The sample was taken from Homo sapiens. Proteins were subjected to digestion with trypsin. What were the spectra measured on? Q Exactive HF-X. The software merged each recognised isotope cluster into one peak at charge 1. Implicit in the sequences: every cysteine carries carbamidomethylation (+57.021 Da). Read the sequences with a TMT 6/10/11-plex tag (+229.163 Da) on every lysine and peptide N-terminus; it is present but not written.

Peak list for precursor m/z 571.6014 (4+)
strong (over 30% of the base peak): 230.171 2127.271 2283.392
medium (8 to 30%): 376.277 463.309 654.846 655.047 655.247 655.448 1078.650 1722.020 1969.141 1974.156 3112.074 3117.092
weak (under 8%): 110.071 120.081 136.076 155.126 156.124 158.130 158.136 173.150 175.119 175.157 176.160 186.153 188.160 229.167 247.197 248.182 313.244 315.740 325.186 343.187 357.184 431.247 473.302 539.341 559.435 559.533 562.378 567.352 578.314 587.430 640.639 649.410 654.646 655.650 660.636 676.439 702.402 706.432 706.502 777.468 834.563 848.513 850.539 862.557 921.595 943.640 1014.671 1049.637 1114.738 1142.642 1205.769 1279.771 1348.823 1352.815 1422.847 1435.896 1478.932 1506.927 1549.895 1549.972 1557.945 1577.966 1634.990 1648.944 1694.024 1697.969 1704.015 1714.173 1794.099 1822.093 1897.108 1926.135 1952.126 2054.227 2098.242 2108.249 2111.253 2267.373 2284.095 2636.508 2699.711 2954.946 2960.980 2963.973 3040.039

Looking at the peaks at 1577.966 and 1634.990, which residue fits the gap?
It works out to 57.024, which fits glycine (G) (residue mass 57.021).

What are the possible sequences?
{"KFQSEKAAGSVSK": 0.99}

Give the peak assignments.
[(376.277, "y1"), (463.309, "y2"), (562.378, "y3"), (649.410, "y4"), (706.432, "y5"), (777.468, "y6"), (848.513, "y7"), (1205.769, "y8"), (1549.895, "y11"), (587.430, "b1"), (862.557, "b3"), (1435.896, "b6"), (1506.927, "b7"), (1577.966, "b8"), (1634.990, "b9"), (1722.020, "b10"), (1704.015, "b10-H2O"), (559.435, "a1"), (706.502, "a2"), (834.563, "a3"), (1478.932, "a7"), (1549.972, "a8"), (1694.024, "a10"), (567.352, "precursor-NH3 4+"), (2283.392, "precursor"), (120.081, "immonium F"), (230.171, "tag ion")]

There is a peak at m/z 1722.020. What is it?
The peak at m/z 1722.020 comes from b10, that is, the first 10 residues (KFQSEKAAGS), charge 1+.

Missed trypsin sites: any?
n = 2; after K1 and K6.

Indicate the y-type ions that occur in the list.
y1, y2, y3, y4, y5, y6, y7, y8 and y11.